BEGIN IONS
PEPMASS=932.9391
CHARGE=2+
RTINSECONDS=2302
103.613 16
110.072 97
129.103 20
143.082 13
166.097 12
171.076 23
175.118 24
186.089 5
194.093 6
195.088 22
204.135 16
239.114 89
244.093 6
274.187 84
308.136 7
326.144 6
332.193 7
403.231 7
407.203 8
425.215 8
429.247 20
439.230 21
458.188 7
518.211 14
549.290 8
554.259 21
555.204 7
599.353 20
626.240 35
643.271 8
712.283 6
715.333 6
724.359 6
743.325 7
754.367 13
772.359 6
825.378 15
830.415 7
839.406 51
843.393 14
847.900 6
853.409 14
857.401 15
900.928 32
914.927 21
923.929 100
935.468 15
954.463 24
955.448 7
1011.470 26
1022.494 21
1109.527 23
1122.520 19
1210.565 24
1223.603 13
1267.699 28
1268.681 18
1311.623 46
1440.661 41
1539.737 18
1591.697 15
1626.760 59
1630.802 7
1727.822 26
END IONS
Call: HTSVQ[+0.9840]TTSSGSGPFTDVR
Estimated confidence: firm, 99%
Chemical formula: C77H121N23O31
Monoisotopic mass: 1863.8599 Da
Error: +2.0 ppm
Bond coverage: 11 of 17
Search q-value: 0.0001
Species: Homo sapiens
Precursor neutral mass: 1863.864 Da
Labelled peaks:
imm. H 110.07
y1 175.12
b2 239.11
y2 274.19
b3-H2O 308.14
b3 326.14
b4-H2O 407.20
b4 425.22
b5 554.26
b8-H2O 825.38
b8 843.39
p-H2O^2 923.93
y9 935.47
y10 1022.49
y11 1109.53
y12 1210.57
y13 1311.62
y14 1440.66
y15 1539.74
b16 1591.70
y16 1626.76
y17 1727.82

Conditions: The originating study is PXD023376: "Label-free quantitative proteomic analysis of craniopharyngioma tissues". Biological source: Homo sapiens. The sample: material: tumor tissue; clinical group: papillary craniopharyngioma. Digestion: trypsin. Measured on Q Exactive Plus (HCD).